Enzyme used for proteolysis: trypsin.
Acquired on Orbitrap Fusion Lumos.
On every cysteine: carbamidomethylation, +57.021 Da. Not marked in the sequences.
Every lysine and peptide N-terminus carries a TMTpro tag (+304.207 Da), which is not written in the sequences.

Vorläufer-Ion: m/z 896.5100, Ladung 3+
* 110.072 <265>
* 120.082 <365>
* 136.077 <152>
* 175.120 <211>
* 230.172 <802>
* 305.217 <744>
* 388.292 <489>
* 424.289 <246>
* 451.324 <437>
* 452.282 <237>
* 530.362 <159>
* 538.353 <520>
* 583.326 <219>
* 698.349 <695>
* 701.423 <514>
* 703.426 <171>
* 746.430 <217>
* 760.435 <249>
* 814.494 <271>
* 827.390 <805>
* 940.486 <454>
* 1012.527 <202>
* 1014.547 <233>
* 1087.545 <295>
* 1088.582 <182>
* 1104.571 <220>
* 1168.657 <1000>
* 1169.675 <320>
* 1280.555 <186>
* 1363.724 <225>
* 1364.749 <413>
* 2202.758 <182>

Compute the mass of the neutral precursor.
Using (m/z − 1.00728) × 3, the mass is 2686.508 Da.

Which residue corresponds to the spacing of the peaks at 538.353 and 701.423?
Between the peaks lies a gap of 163.070, matching tyrosine (Y), for which the residue mass is 163.063.

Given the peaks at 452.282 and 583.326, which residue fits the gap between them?
Measured gap 131.044 versus residue mass 131.040: a match to methionine (M).

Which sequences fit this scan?
FMDELFKPQELYSK (prob. 0.99)

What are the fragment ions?
120.082	immonium F
136.077	immonium Y
305.217	intact tag
424.289	a1
451.324	y1
452.282	b1
530.362	internal-KP
538.353	y2
583.326	b2
698.349	b3
701.423	y3
760.435	b7^2
814.494	y4
827.390	b4
940.486	b5
1087.545	b6
1168.657	y7

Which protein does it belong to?
Protein OSCP1 (Oscp1, Q8BHW2), residues 51 to 64.

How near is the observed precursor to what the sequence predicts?
Error in ppm: +8.2 (calculated m/z 896.5027).